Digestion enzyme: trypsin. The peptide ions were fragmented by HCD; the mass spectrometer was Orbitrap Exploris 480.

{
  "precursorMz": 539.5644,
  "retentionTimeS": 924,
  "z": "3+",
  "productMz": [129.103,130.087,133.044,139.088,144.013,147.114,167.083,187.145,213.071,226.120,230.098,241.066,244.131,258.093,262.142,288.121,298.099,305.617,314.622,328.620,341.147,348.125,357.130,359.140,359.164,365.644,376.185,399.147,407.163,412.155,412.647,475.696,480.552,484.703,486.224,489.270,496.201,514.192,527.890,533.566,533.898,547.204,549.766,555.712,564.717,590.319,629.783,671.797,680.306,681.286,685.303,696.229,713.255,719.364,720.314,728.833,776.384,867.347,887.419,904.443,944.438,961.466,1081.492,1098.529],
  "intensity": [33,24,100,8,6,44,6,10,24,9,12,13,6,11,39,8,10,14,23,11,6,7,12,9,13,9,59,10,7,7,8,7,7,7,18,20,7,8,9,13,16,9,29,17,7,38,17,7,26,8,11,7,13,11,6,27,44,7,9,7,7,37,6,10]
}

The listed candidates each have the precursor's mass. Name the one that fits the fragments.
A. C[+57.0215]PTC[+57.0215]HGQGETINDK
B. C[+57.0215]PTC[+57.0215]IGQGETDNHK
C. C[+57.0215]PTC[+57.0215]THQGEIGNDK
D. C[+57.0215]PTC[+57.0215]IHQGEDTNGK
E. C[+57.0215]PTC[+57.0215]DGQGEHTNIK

A, i.e. C[+57.0215]PTC[+57.0215]HGQGETINDK. Count of matched b and y ions: 21 for A, 8 for B, 10 for C, 9 for D and 8 for E.

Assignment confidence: confident
Peaks accounted for:
129.103: y1-H2O
130.087: y1-NH3
133.044: a1
147.114: y1
230.098: a2
244.131: y2-H2O
258.093: b2
262.142: y2
288.121: int GET
298.099: int C[+57.0215]H
328.620: b5++
348.125: b6-H2O++
357.130: b6++
359.140: b3
376.185: y3
399.147: int TC[+57.0215]H
412.155: b7-H2O++
412.647: b7-NH3++
486.224: y13+++
489.270: y4
496.201: int PTC[+57.0215]H
514.192: b9++
533.566: parent-H2O+++
533.898: parent-NH3+++
549.766: y10++
555.712: b10-H2O++
564.717: b10++
590.319: y5
629.783: y11++
671.797: y12-NH3++
680.306: y12++
681.286: int PTC[+57.0215]HGQ
713.255: b6
719.364: y6
720.314: y13-NH3++
728.833: y13++
776.384: y7
887.419: y8-NH3
904.443: y8
944.438: y9-NH3
961.466: y9
1081.492: y10-NH3
1098.529: y10